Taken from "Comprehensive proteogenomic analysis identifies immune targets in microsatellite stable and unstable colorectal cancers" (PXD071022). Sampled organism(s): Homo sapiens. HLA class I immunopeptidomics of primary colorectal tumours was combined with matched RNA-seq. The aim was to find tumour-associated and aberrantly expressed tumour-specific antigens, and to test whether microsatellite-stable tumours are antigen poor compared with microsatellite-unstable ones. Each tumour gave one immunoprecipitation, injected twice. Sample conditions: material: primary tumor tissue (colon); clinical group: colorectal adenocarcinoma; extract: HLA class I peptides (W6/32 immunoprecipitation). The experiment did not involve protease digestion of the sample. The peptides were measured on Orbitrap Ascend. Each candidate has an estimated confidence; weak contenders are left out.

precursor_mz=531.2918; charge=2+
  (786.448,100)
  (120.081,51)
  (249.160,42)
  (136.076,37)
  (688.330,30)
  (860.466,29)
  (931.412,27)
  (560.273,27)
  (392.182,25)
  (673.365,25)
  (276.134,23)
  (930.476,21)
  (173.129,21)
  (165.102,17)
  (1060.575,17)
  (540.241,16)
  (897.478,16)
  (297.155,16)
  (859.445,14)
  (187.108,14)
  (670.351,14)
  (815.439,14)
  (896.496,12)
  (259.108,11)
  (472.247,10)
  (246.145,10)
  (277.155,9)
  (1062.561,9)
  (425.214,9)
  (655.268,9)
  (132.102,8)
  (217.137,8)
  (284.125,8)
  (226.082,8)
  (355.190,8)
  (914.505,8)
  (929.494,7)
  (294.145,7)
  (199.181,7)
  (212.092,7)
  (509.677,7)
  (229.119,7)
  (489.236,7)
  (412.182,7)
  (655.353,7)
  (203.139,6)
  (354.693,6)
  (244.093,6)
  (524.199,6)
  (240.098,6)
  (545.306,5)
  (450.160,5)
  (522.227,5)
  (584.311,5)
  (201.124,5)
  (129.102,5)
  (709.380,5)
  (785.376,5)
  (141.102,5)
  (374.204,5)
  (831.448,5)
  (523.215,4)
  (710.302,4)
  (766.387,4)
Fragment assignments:
120.081  imm. F
132.102  y1
203.139  y2
259.108  b2-NH3
276.134  b2
545.306  y5
655.353  y6-H2O
786.448  y7
831.448  a7
859.445  b7
896.496  y8-H2O
897.478  y8-NH3
914.505  y8
930.476  b8
Possible peptides:
#1 FQLQRGEAL	99%
Mods: none | Theoretical neutral mass: 1060.5665 Da | Protein match: Zinc finger CCHC domain-containing protein 24 (ZCCHC24, Q8N2G6) | Observed mass: 1060.569 Da | Order not shown by the fragments: L3-Q4, R5-E7